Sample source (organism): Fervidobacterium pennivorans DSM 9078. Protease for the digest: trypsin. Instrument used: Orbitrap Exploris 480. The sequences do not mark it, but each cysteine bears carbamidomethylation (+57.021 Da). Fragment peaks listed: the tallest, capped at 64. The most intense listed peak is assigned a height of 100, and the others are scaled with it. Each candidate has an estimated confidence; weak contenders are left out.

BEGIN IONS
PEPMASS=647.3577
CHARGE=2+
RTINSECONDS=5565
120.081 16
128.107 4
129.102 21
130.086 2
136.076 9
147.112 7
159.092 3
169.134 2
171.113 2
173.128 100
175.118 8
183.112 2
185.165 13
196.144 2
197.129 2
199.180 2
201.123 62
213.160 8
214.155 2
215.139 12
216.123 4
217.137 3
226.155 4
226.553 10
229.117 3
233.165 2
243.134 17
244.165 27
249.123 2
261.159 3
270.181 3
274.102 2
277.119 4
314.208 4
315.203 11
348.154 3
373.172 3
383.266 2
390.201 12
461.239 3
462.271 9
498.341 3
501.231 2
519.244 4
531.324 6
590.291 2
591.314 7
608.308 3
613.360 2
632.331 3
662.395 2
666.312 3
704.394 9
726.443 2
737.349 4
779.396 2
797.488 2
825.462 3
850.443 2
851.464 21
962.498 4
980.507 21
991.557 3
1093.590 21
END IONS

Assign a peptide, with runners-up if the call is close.
TVIEFLEFAPK, probability 0.99

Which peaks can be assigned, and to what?
Imm-F = 120.081, y1-H2O = 129.102, y1-NH3 = 130.086, y1 = 147.112, a2 = 173.128, b2-H2O = 183.112, internal VI-CO = 185.165, b2 = 201.123, internal VI = 213.160, internal IE-CO = 215.139, y2-H2O = 226.155, internal FL-CO = 233.165, internal IE = 243.134, y2 = 244.165, internal EF-CO = 249.123, internal FL = 261.159, internal EF = 277.119, b3 = 314.208, y3 = 315.203, internal EFA = 348.154, internal IEF = 390.201, internal LEFA = 461.239, y4 = 462.271, internal EFLE = 519.244, y5 = 591.314, y6 = 704.394, y7 = 851.464, y8-H2O = 962.498, y8 = 980.507, y9 = 1093.590